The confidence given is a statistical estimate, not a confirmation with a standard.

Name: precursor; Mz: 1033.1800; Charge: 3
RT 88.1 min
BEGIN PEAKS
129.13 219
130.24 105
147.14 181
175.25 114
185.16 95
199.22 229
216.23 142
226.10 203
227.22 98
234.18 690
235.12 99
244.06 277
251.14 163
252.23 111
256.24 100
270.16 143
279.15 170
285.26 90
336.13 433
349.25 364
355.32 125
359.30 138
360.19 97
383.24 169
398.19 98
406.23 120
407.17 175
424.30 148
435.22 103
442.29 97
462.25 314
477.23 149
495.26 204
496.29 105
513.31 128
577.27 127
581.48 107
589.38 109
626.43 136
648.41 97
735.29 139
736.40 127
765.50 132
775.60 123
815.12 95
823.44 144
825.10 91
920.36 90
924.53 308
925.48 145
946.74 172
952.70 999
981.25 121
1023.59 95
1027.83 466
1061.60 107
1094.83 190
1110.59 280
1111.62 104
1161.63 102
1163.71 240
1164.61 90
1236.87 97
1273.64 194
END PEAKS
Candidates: {"ENPTALFHQVC(+57.02)GDRPATLLLESADIDSK": "very high"}
Elemental formula: C133H213N37O46S | Calculated monoisotopic mass: 3096.5186 Da | Precursor error: -0.1 ppm | Bonds covered: 14 of 27
Peak labels:
BEGIN PEAKS
129.13 219 y1-H2O
130.24 105 none
147.14 181 y1
175.25 114 y3^2
185.16 95 none
199.22 229 none
216.23 142 none
226.10 203 b2-H2O
227.22 98 none
234.18 690 y2
235.12 99 none
244.06 277 b2
251.14 163 none
252.23 111 none
256.24 100 none
270.16 143 none
279.15 170 none
285.26 90 none
336.13 433 none
349.25 364 y3
355.32 125 none
359.30 138 none
360.19 97 none
383.24 169 none
398.19 98 none
406.23 120 none
407.17 175 none
424.30 148 none
435.22 103 none
442.29 97 b4
462.25 314 y4
477.23 149 none
495.26 204 b5-H2O
496.29 105 none
513.31 128 b5
577.27 127 y5
581.48 107 none
589.38 109 none
626.43 136 b6
648.41 97 y6
735.29 139 y7
736.40 127 none
765.50 132 none
775.60 123 none
815.12 95 y15^2
823.44 144 none
825.10 91 y22^3
920.36 90 none
924.53 308 none
925.48 145 none
946.74 172 none
952.70 999 none
981.25 121 y18^2
1023.59 95 none
1027.83 466 none
1061.60 107 none
1094.83 190 y20^2
1110.59 280 none
1111.62 104 none
1161.63 102 none
1163.71 240 none
1164.61 90 none
1236.87 97 y22^2
1273.64 194 none
END PEAKS

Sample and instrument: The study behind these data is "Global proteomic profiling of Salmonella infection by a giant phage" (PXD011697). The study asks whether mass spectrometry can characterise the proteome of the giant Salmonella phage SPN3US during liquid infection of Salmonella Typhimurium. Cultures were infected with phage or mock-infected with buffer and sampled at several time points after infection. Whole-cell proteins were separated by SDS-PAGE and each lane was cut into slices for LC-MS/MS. Cells pelleted, boiled in SDS buffer, separated on 12% SDS-PAGE, each lane cut into six slices, reduced (TCEP), alkylated (iodoacetamide), trypsin digested in gel; HPLC-ESI-MS/MS on Orbitrap Fusion Lumos. Enzyme: trypsin. The experiment used Orbitrap Fusion Lumos as its mass spectrometer. Fragment m/z values are accurate only to about 0.5.